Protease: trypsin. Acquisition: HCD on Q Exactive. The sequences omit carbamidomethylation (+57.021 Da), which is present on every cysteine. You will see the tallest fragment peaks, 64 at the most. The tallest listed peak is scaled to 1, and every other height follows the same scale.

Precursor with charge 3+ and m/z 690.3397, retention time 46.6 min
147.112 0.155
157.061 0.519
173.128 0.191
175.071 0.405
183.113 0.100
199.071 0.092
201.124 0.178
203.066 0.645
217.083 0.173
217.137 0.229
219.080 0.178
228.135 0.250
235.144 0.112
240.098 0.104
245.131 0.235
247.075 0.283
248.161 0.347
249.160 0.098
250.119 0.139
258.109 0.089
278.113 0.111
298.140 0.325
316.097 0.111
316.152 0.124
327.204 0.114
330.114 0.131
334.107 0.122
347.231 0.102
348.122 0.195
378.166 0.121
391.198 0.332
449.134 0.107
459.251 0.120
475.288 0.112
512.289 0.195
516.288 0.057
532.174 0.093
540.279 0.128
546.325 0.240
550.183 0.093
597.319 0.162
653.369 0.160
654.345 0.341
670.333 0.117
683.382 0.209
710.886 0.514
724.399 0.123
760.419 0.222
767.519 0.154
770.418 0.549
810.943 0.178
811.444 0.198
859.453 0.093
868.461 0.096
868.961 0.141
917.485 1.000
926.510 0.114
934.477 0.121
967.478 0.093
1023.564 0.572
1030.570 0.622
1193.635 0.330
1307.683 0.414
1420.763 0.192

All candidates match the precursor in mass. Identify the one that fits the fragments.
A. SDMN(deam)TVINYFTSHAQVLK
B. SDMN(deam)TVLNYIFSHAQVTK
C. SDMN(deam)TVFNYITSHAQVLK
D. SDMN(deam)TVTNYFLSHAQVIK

Select B (SDMN(deam)TVLNYIFSHAQVTK).

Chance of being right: 99%
Annotation: 147.112 = y1+; 248.161 = y2+; 347.231 = y3+; 475.288 = y4+; 546.325 = y5+; 683.382 = y6+; 770.418 = y7+; 917.485 = y8+; 459.251 = y8++; 1030.570 = y9+; 1193.635 = y10+; 597.319 = y10++; 1307.683 = y11+; 654.345 = y11++; 1420.763 = y12+; 710.886 = y12++; 760.419 = y13++; 810.943 = y14++; 868.461 = y15++; 203.066 = b2+; 334.107 = b3+; 449.134 = b4+; 550.183 = b5+; 859.453 = y15-H2O++; 316.097 = b3-H2O+; 532.174 = b5-H2O+; 175.071 = a2+; 173.128 = TV-CO internal; 183.113 = TV-H2O internal; 199.071 = N(deam)T-H2O internal; 201.124 = TV internal; 217.083 = N(deam)T internal; 219.080 = DM-CO internal; 228.135 = LN internal; 247.075 = DM internal; 250.119 = NY-CO internal; 278.113 = NY internal; 298.140 = N(deam)TV-H2O internal; 316.152 = N(deam)TV internal; 327.204 = VLN internal; 330.114 = MN(deam)T-H2O internal; 348.122 = MN(deam)T internal; 391.198 = LNY internal; 811.444 = y14++ M+1; 868.961 = y15++ M+1